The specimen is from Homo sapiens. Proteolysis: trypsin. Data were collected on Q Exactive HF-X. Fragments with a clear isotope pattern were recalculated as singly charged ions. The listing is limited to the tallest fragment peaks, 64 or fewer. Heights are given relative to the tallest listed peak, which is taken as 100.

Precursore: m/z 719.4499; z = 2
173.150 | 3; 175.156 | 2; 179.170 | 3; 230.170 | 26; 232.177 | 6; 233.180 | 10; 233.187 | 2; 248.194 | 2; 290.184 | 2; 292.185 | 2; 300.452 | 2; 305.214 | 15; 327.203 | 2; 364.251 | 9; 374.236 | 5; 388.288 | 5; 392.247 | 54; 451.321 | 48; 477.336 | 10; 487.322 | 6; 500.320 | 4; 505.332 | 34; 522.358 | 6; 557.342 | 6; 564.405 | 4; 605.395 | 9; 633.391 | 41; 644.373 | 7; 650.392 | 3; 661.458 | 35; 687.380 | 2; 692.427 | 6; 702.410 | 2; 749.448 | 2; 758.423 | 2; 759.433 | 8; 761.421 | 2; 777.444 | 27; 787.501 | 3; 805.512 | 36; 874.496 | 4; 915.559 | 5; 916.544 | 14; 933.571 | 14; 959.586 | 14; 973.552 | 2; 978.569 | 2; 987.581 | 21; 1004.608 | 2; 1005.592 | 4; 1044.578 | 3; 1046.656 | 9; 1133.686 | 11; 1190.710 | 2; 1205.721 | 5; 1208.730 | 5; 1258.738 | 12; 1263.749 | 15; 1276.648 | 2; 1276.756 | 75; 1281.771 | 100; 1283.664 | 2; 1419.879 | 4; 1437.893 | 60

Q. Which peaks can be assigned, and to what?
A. {"305.214": "intact tag", "364.251": "a1", "392.247": "b1", "451.321": "y1", "477.336": "a2", "487.322": "b2-H2O", "505.332": "b2", "564.405": "y2", "605.395": "a3", "633.391": "b3", "661.458": "y3", "702.410": "b4-H2O", "749.448": "a5", "759.433": "b5-H2O", "777.444": "b5", "787.501": "y5-H2O", "805.512": "y5", "874.496": "b6", "915.559": "y6-H2O", "916.544": "y6-NH3", "933.571": "y6", "959.586": "a7", "987.581": "b7", "1046.656": "y7", "1437.893": "parent"}

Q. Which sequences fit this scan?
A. [+304.2071]-SIQSGPLK[+304.2071]
Posterior probability: 99%

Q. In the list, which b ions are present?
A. b1, b2, b3, b5, b6 and b7.

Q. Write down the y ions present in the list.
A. y1, y2, y3, y5, y6 and y7.